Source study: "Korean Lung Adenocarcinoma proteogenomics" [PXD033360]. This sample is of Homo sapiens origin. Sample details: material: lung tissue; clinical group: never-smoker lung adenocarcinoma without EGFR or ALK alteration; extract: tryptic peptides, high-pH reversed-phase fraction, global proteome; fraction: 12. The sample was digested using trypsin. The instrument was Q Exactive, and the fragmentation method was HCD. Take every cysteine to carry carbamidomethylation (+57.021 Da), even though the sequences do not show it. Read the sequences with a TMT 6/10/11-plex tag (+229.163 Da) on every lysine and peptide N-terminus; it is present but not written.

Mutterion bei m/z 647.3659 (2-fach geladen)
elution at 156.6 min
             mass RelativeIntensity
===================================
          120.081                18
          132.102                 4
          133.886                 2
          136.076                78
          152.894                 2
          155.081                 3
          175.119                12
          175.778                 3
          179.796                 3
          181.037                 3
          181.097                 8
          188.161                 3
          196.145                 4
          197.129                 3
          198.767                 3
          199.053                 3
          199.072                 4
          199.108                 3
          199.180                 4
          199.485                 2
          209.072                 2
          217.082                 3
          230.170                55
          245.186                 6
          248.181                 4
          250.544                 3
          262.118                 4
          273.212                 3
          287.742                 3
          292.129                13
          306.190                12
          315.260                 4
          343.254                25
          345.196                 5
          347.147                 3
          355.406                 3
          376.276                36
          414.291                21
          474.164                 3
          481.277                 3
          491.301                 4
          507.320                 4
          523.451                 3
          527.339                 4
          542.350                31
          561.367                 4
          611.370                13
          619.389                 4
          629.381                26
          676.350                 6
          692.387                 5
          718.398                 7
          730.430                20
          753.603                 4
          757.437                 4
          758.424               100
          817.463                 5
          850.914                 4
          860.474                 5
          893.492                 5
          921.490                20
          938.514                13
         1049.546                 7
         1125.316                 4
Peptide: LAQSEYQLL
Certainty: high, 99%
Modifications: only the fixed ones
Molecular formula: C56[13C]4H97N12[15N]O18
Calculated mass: 1292.7179 Da
Mass error: -0.5 ppm
Matched intensity: 64%
Bonds covered: 8 of 8
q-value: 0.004
Protein: Exocyst complex component 7 (EXOC7, Q9UPT5)
Observed mass: 1292.717 Da
Peptide ends: one end was not made by the enzyme
Order taken from the database: none
Matched peaks: 132.102 y1, 136.076 immonium Y, 199.072 int SE-H2O, 217.082 int SE, 230.170 tag ion, 245.186 y2, 292.129 int YQ, 315.260 a1, 343.254 b1, 414.291 b2, 542.350 b3, 611.370 b4-H2O, 629.381 b4, 730.430 a5, 758.424 b5, 893.492 a6, 921.490 b6, 1049.546 b7